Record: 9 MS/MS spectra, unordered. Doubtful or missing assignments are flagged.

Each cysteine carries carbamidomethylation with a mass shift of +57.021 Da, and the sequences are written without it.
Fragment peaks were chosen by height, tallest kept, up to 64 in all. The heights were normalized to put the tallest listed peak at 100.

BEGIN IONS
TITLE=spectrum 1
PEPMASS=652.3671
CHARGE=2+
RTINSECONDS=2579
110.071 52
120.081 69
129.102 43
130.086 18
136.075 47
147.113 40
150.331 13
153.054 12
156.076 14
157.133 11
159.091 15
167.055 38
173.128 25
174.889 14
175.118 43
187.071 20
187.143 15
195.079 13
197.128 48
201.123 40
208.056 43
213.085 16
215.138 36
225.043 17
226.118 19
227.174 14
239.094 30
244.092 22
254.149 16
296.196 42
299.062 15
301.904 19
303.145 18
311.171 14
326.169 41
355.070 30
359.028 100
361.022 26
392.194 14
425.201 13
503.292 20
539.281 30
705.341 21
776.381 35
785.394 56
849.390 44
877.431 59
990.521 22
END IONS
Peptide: LSLLTASDTLNR
P(correct): 98%
Modified residues: none
Elemental formula: C55H98N16O20
Mass error: +4.1 ppm
Precursor neutral mass: 1302.720 Da
Fragment annotation: a2 at 173.128 | y1 at 175.118 | b2 at 201.123 | b3-H2O at 296.196 | y4 at 503.292 | y6 at 705.341 | y7 at 776.381 | y8 at 877.431 | y9 at 990.521

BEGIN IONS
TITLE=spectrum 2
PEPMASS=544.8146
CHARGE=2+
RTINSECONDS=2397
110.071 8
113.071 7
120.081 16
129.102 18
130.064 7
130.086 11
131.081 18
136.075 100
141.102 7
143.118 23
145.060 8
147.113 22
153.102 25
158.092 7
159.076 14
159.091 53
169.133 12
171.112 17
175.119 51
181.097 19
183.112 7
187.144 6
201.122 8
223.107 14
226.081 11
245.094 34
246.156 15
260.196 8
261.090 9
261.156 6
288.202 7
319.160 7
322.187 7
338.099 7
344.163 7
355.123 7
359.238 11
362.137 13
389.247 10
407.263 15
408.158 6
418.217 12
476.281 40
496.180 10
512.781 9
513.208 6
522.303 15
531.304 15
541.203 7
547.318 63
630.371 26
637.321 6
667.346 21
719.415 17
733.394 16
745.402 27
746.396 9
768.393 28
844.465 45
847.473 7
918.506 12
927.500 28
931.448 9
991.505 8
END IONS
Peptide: GIAQGNILFR
P(correct): 80%
Precursor neutral mass: 1087.615 Da
Fragment annotation: imm(F) at 120.081 | a2 at 143.118 | b2-H2O at 153.102 | y1-NH3 at 158.092 | b2 at 171.112 | y1 at 175.119 | y2 at 322.187 | b7-NH3 at 637.321 | y6 at 719.415 | y7 at 847.473 | y8 at 918.506

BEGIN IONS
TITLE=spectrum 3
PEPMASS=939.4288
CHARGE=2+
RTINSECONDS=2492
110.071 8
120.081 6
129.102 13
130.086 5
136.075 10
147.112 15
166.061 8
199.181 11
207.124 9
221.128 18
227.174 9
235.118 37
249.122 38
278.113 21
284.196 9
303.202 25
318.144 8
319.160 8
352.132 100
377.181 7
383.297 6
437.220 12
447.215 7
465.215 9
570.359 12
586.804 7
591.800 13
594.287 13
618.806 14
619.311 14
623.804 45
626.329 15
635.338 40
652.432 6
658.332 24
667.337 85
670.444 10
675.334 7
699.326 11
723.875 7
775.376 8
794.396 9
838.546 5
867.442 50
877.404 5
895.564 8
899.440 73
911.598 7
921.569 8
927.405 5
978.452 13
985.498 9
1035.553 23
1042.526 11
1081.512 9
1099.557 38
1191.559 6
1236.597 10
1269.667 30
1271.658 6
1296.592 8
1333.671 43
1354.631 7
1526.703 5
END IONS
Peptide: unknown
Precursor neutral mass: 1876.843 Da

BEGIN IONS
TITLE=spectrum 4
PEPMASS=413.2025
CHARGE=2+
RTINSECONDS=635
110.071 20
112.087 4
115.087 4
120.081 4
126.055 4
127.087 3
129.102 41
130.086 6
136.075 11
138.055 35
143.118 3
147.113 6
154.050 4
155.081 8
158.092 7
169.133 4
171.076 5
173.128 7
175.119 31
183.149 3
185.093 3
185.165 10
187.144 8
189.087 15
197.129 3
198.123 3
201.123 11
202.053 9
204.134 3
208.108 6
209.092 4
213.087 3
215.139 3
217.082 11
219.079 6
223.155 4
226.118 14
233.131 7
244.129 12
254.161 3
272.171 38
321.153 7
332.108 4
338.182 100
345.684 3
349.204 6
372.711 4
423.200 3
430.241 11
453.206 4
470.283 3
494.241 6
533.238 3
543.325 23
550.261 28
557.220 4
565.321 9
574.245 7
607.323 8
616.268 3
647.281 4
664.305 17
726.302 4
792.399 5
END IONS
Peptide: AM[+15.9949]LATM[+15.9949]R
P(correct): 60%
Precursor neutral mass: 824.390 Da
Fragment annotation: imm(R-NH3) at 112.087 | b2-CH4SO at 155.081 | y1-NH3 at 158.092 | y1 at 175.119 | b2 at 219.079 | y3 at 423.200 | y4-CH4SO at 430.241 | y4 at 494.241 | y5-CH4SO at 543.325 | y5 at 607.323

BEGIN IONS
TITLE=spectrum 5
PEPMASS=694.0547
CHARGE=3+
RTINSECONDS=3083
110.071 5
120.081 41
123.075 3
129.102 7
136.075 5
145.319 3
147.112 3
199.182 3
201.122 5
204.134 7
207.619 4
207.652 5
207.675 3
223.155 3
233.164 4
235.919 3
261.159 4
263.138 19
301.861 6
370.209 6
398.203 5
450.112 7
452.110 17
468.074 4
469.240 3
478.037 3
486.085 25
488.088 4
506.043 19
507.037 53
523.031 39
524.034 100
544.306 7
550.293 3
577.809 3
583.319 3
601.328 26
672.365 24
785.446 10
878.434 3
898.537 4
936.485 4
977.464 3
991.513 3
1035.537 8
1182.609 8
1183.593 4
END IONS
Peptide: LDDPNKPVGVFLLAGPSGVGK
P(correct): 90%
Modified residues: none
Elemental formula: C95H154N24O28
Mass error: +2.8 ppm
Precursor neutral mass: 2079.142 Da
Fragment annotation: imm(F) at 120.081 | y1-H2O at 129.102 | y1 at 147.112 | a2 at 201.122 | y2 at 204.134 | internal PSGVG at 398.203 | y6 at 544.306 | y7-H2O at 583.319 | y7 at 601.328 | y8 at 672.365 | y9 at 785.446 | y10 at 898.537 | b10 at 1035.537 | b11 at 1182.609

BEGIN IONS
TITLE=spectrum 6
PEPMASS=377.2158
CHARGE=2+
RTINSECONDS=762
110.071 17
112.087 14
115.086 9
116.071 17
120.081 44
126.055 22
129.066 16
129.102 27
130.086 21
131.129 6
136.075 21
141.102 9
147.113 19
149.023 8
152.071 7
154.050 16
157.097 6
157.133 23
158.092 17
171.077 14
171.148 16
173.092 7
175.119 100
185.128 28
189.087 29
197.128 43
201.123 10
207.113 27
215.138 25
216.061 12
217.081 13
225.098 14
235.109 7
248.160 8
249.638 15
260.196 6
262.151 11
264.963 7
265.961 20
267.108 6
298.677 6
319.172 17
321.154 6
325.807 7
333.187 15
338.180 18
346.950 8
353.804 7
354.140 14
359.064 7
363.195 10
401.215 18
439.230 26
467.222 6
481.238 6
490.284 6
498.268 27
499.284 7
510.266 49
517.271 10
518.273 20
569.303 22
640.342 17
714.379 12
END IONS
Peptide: LAAPPER
P(correct): 85%
Modified residues: none
Elemental formula: C33H56N10O10
Mass error: -1.4 ppm
Precursor neutral mass: 752.417 Da
Fragment annotation: imm(R-NH3) at 112.087 | a2 at 157.133 | y1-NH3 at 158.092 | y1 at 175.119 | b2 at 185.128 | y4++ at 249.638 | y3 at 401.215 | y4-NH3 at 481.238 | y4 at 498.268 | y5 at 569.303 | y6 at 640.342

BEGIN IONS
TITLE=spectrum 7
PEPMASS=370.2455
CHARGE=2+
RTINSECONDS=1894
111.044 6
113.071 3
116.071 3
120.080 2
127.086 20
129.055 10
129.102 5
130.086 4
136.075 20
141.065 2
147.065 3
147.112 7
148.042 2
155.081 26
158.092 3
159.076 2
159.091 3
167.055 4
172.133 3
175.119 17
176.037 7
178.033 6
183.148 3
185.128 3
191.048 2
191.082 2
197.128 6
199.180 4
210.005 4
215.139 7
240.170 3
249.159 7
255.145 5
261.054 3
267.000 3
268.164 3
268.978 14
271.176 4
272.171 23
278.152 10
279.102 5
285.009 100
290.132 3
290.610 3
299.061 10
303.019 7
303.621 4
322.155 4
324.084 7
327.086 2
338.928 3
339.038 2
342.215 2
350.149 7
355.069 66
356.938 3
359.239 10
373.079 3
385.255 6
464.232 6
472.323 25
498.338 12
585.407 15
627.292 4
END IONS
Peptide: GPIIALR
P(correct): 35%
Precursor neutral mass: 738.476 Da
Fragment annotation: a2 at 127.086 | b2 at 155.081 | y1-NH3 at 158.092 | y1 at 175.119 | a3 at 240.170 | b3 at 268.164 | y2-NH3 at 271.176 | y3-NH3 at 342.215 | y3 at 359.239 | y4 at 472.323 | y5 at 585.407

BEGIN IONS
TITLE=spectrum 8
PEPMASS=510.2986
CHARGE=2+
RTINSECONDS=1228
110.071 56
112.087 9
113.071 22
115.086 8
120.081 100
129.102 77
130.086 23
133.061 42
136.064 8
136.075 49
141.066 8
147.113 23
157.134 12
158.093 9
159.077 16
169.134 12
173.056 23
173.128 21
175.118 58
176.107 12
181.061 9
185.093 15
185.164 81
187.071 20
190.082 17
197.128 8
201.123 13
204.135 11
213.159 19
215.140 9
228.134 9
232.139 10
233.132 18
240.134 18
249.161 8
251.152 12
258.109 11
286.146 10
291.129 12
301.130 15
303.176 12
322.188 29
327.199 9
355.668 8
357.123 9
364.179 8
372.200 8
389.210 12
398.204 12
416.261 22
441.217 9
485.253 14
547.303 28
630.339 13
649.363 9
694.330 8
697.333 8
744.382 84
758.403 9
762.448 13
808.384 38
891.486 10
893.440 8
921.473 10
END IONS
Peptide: KELFLNAGK
P(correct): 90%
Modified residues: none
Elemental formula: C47H78N12O13
Mass error: +1.5 ppm
Precursor neutral mass: 1018.583 Da
Fragment annotation: imm(F) at 120.081 | y1-H2O at 129.102 | y1-NH3 at 130.086 | y1 at 147.113 | y2 at 204.135 | b2-H2O at 240.134 | y4 at 389.210 | y6 at 649.363 | y7 at 762.448 | y8 at 891.486

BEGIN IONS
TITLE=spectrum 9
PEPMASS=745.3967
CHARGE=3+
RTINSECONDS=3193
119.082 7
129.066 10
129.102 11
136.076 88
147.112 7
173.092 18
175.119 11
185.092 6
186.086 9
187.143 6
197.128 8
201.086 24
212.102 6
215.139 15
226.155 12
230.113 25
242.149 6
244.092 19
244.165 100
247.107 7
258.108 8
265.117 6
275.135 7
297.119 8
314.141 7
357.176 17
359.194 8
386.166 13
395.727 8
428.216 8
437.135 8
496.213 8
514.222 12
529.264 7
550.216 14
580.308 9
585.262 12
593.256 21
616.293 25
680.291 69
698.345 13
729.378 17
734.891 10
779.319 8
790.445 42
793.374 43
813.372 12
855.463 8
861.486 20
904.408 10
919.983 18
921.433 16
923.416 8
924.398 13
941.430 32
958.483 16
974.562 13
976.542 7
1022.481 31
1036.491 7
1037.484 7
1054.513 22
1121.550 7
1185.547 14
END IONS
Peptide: AGEQAM[+15.9949]LVTNQTLAPLYLER
P(correct): 85%
Modified residues: oxidation on M6
Elemental formula: C97H160N26O32S
Mass error: +12.1 ppm
Precursor neutral mass: 2233.168 Da
Fragment annotation: b2 at 129.066 | imm(Y) at 136.076 | y1 at 175.119 | a3 at 230.113 | b3 at 258.108 | b4 at 386.166 | y6++ at 395.727 | y4 at 580.308 | y6 at 790.445 | y7 at 861.486 | y8 at 974.562

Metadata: Proteins were proteolysed with trypsin. Mass spectrometer Q Exactive, fragmentation HCD.